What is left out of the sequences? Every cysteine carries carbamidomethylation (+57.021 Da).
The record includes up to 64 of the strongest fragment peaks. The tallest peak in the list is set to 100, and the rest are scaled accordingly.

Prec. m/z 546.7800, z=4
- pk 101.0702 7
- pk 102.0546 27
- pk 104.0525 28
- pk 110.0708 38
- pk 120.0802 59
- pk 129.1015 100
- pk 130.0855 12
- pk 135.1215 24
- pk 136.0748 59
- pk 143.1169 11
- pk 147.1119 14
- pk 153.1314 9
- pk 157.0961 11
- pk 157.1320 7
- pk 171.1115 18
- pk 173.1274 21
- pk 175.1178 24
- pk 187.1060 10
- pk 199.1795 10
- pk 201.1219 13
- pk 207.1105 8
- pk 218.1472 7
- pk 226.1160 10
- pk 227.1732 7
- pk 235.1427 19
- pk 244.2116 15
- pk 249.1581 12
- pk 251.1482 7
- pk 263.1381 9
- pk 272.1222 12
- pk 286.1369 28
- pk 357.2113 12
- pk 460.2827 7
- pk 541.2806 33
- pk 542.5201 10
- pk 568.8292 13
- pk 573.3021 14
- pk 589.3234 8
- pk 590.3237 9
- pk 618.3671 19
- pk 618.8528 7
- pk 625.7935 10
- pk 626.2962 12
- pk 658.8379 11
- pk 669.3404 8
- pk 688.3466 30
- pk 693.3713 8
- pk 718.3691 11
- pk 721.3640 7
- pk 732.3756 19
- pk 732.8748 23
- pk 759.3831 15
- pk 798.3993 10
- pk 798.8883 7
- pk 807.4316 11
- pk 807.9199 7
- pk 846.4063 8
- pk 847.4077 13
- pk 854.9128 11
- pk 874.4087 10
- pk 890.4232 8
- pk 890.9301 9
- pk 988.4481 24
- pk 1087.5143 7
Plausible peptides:
- KLYANMFERLAEEENKAK - 99%
Elemental formula: C96H154N26O30S; Theoretical neutral mass: 2183.1045 Da; Explained intensity: 49%; Backbone bonds with an ion: 11 of 17; Protein's organism: Homo sapiens; Neutral mass: 2183.091 Da
Identified fragments: 147.1119 -> y1+, 218.1472 -> y2+, 460.2827 -> y4+, 589.3234 -> y5+, 718.3691 -> y6+, 847.4077 -> y7+, 658.8379 -> y11++, 732.3756 -> y12++, 854.9128 -> y14++, 890.4232 -> y15++, 590.3237 -> b5+, 721.3640 -> b6+, 669.3404 -> b11++, 798.3993 -> b13++, 129.1015 -> y1-H2O+, 130.0855 -> y1-NH3+, 201.1219 -> y2-NH3+, 846.4063 -> y14-NH3++, 573.3021 -> b5-NH3+, 693.3713 -> a6+, 542.5201 -> parent-NH3++++, 102.0546 -> immonium E, 104.0525 -> immonium M, 120.0802 -> immonium F, 136.0748 -> immonium Y, 732.8748 -> y12++ isotope, 890.9301 -> y15++ isotope

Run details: The sample comes from Homo sapiens. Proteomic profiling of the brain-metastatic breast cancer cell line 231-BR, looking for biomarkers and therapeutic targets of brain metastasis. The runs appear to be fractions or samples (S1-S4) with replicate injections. Proteins were subjected to digestion with trypsin. For these spectra the fragmentation method was HCD.